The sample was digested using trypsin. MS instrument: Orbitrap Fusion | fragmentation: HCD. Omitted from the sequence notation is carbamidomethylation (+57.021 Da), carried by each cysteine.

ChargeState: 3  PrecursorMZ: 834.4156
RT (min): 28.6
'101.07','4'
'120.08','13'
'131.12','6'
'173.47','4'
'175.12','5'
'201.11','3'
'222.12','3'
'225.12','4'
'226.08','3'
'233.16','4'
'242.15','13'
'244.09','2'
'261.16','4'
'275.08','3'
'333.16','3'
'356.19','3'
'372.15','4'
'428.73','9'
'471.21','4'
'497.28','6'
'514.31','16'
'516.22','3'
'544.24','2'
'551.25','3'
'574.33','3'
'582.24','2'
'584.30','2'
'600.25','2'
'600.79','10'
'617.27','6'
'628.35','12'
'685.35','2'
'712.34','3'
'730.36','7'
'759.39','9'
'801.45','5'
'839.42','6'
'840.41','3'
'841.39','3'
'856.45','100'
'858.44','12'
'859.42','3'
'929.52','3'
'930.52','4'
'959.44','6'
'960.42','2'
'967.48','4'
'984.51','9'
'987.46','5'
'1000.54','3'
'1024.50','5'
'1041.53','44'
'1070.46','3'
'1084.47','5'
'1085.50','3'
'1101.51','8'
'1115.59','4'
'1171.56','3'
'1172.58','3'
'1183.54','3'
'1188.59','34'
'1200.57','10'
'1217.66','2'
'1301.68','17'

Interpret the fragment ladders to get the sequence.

Given a precursor m/z of 834.4156 and a charge of 3+, the neutral mass equals 2500.225 Da.

We read the y series from the C-terminus, starting from water plus a proton (19.018):
y1 175.12: +156.10 = R
y? 514.31: +339.19 = unidentified residues
y? 628.35: +114.04 = N
y? 759.39: +131.04 = M
y? 856.45: +97.06 = P
y? 984.51: +128.06 = Q
y? 1041.53: +57.02 = G
y? 1188.59: +147.06 = F
y? 1301.68: +113.09 = L/I
From the last y ion to the intact peptide (MH+): 1199.55 = unidentified residues

The b ions, taken from the N-terminus, build up from a proton (1.007):
b2 242.15: +241.14 = maybe L/I + Q; order not shown
b3 356.19: +114.04 = N
b4 516.22: +160.03 = C(+57.02)
b5 617.27: +101.05 = T
b6 730.36: +113.09 = L/I
b8 987.46: +257.10 = maybe A + W, or C(+57.02) + P, or E + Q; order not shown
b9 1101.51: +114.05 = N
b10 1200.57: +99.06 = V

Putting the steps together: (241.14 Da)NCTL(257.10 Da)NVLFGQPMN(339.19 Da)R. This is not a full sequence. L stands for leucine or isoleucine, which have the same mass.

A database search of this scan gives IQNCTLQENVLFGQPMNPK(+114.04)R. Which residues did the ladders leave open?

IQ accounts for the 241.14 gap (calc. 241.143).
QE accounts for the 257.10 gap (calc. 257.101).
PK(+114.04) accounts for the 339.19 gap (calc. 339.191).
Its calculated mass is 2500.231 Da, and the precursor gives 2500.225.

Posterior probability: 99%
Marked peaks: 856.45 y6; 1041.53 y8; 1188.59 y9; 1301.68 y10; 514.31 y3; 120.08 imm F; 242.15 b2; 628.35 y4; 1200.57 b10; 759.39 y5; 428.73 y6++; 984.51 y7; 1101.51 b9; 730.36 b6; 617.27 b5; 839.42 y6-NH3; 497.28 y3-NH3; 1024.50 y8-NH3; 987.46 b8; 1084.47 b9-NH3; 175.12 y1; 233.16 internal LF-CO; 261.16 internal LF; 372.15 internal QEN; 225.12 b2-NH3; 967.48 y7-NH3; 101.07 imm Q; 841.39 b7-NH3; 1183.54 b10-NH3; 333.16 internal FGQ; 226.08 internal EN-H2O; 275.08 internal NC; 356.19 b3; 840.41 b7-H2O; 712.34 b6-H2O; 516.22 b4; 244.09 internal EN